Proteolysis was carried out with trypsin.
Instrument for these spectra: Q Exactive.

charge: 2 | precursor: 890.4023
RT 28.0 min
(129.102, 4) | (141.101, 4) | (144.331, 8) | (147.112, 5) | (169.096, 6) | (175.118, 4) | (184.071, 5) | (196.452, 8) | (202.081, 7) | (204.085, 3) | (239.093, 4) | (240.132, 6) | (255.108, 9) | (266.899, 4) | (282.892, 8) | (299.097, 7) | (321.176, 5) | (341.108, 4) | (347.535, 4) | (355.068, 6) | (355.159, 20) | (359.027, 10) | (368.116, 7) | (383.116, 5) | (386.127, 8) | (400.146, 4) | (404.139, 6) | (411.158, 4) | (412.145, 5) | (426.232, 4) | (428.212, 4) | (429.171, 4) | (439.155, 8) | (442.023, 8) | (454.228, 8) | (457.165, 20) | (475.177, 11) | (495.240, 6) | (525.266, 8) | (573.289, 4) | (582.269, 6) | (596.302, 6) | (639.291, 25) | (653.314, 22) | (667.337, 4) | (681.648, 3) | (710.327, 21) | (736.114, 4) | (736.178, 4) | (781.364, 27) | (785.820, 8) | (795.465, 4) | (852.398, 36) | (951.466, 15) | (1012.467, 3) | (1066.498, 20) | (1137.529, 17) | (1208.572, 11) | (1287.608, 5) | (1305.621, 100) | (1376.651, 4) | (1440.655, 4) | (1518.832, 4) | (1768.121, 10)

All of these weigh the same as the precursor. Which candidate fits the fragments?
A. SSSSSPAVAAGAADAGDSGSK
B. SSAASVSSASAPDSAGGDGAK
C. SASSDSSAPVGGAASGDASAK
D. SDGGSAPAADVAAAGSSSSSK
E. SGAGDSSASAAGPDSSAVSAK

SDGGSAPAADVAAAGSSSSSK, choice D.

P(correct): 99%
Assigned peaks: {"y1-H2O": 129.102, "internal AP-CO": 141.101, "y1": 147.112, "internal AP": 169.096, "internal GGS-H2O": 184.071, "internal GGS": 202.081, "internal APA": 240.132, "b4-H2O": 299.097, "y3": 321.176, "internal PAAD": 355.159, "b5-H2O": 386.127, "b5": 404.139, "internal PAADV": 454.228, "b6-H2O": 457.165, "b6": 475.177, "y5": 495.240, "internal PAADVA": 525.266, "y6": 582.269, "y7": 639.291, "y15 2+": 653.314, "y8": 710.327, "y9": 781.364, "y10": 852.398, "y11": 951.466, "y12": 1066.498, "y13": 1137.529, "y14": 1208.572, "y15-H2O": 1287.608, "y15": 1305.621, "y16": 1376.651}